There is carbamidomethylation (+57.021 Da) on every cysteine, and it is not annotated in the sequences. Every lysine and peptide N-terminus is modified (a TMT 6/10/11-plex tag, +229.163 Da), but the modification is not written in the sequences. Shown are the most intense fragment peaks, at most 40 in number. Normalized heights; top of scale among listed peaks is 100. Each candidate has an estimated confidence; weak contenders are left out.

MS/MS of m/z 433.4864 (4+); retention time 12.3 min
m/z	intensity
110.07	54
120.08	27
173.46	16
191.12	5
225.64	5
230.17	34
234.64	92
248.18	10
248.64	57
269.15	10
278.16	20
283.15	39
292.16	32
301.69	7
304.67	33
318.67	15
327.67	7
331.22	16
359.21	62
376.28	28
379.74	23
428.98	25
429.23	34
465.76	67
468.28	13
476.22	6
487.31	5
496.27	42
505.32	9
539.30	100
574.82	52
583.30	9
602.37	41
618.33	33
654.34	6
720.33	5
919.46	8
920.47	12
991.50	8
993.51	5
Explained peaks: 376.28 (y1+); 505.32 (y2+); 602.37 (y3+); 301.69 (y3++); 379.74 (y4++); 465.76 (y6++); 539.30 (y7++); 574.82 (y8++); 618.33 (y9++); 359.21 (b1+); 496.27 (b2+); 248.64 (b2++); 583.30 (b3+); 292.16 (b3++); 654.34 (b4+); 327.67 (b4++); 487.31 (y2-H2O+); 283.15 (b3-H2O++); 318.67 (b4-H2O++); 331.22 (a1+); 468.28 (a2+); 428.98 (prec-H2O++++); 429.23 (prec-NH3++++); 476.22 (internal FGDR); 110.07 (immonium H); 120.08 (immonium F); 230.17 (tag ion)
Leading candidate: EHSAFGDRPEK (almost certain, 99%)
Mods: only the fixed ones
Molecular formula: C70[13C]8H121N19[15N]2O23
Monoisotopic mass: 1729.9153 Da
Mass error: +0.7 ppm
Intensity explained: 79%
Source protein: Protein transport protein Sec16A (SEC16A, O15027)
Residues: 1303-1313
Observed mass: 1729.916 Da

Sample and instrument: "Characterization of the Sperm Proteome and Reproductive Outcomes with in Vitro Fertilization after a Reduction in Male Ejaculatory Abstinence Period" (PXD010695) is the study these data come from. Sample source (organism): Homo sapiens. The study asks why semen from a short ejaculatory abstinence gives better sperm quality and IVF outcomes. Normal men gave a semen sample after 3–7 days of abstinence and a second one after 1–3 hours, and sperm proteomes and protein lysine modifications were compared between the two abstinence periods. Experimental condition: material: sperm from semen; clinical group: normal. Enzyme used for proteolysis: trypsin. Fragmentation: HCD; instrument: Orbitrap Fusion.